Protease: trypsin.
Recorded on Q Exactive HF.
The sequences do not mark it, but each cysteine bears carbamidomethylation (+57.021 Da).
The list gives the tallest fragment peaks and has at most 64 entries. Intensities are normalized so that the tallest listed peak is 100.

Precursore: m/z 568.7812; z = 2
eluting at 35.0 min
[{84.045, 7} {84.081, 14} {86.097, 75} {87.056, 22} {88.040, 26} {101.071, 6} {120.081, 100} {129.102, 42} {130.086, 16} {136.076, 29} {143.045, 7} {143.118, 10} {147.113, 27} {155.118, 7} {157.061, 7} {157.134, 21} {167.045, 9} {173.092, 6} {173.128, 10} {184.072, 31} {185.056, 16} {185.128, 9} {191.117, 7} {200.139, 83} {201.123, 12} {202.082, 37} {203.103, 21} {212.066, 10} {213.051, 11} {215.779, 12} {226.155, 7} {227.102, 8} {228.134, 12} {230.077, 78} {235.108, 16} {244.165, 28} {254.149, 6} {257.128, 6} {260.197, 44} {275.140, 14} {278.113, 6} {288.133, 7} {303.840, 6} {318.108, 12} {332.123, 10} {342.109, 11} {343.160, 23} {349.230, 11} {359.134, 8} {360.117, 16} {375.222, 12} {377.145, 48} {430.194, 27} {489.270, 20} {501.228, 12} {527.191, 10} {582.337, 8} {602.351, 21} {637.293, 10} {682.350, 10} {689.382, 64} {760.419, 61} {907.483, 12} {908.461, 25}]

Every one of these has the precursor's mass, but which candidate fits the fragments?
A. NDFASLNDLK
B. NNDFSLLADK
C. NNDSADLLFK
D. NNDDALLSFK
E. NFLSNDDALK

A (NDFASLNDLK). Counting the matched b and y ions gives 10 for A, 2 for B, 2 for C, 2 for D and 2 for E.

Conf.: very strong
Marked peaks:
84.081 → imm. K-NH3
86.097 → imm. L/I
87.056 → a1
88.040 → imm. D
120.081 → imm. F
129.102 → y1-H2O
130.086 → y1-NH3
147.113 → y1
173.128 → int(SL-CO)
200.139 → int(LN-CO)
201.123 → int(SL)
202.082 → a2
212.066 → b2-H2O
213.051 → b2-NH3
228.134 → int(LN)
230.077 → b2
260.197 → y2
343.160 → int(LND)
359.134 → b3-H2O
360.117 → b3-NH3
375.222 → y3
377.145 → b3
430.194 → int(SLND)
489.270 → y4
602.351 → y5
689.382 → y6
760.419 → y7
907.483 → y8